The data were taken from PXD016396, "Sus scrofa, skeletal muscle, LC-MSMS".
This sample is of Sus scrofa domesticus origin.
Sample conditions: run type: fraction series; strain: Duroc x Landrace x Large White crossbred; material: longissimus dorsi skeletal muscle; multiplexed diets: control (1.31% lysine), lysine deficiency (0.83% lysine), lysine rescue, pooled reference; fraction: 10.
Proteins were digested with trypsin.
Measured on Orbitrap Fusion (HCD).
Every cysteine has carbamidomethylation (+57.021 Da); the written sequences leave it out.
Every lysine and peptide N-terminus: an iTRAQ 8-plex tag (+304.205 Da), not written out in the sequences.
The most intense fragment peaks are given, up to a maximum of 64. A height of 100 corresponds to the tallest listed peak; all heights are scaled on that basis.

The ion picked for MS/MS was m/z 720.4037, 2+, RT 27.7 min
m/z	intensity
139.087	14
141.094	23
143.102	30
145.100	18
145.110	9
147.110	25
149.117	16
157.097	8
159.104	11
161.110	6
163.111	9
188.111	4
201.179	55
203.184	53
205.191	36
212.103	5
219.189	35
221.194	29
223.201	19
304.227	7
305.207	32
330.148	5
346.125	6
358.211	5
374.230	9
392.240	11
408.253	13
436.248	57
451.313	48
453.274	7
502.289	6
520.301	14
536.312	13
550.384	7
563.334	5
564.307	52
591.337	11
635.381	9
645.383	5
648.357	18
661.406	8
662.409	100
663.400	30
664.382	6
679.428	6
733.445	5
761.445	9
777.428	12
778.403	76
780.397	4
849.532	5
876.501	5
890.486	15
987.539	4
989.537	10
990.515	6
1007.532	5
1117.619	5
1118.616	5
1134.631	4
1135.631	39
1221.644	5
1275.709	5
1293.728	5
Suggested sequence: MQVDPNK
Probability correct: 0.95
Formula: C48[13C]14H106N16[15N]2O18S
Theoretical neutral mass: 1438.8064 Da
Bond coverage: 5 of 6
Precursor neutral mass: 1438.793 Da
Fragment matches: 662.409 -> y3, 778.403 -> b4, 436.248 -> b1, 564.307 -> b2, 451.313 -> y1, 305.207 -> tag ion, 408.253 -> a1, 536.312 -> a2, 777.428 -> y4, 635.381 -> a3, 645.383 -> y3-NH3, 876.501 -> y5, 987.539 -> y6-NH3
Likely also present: SQAGIEVK/2 at m/z 720.44, with 520.301 -> b2, 550.384 -> y2, 591.337 -> b3, 648.357 -> b4, 849.532 -> y5, 890.486 -> b6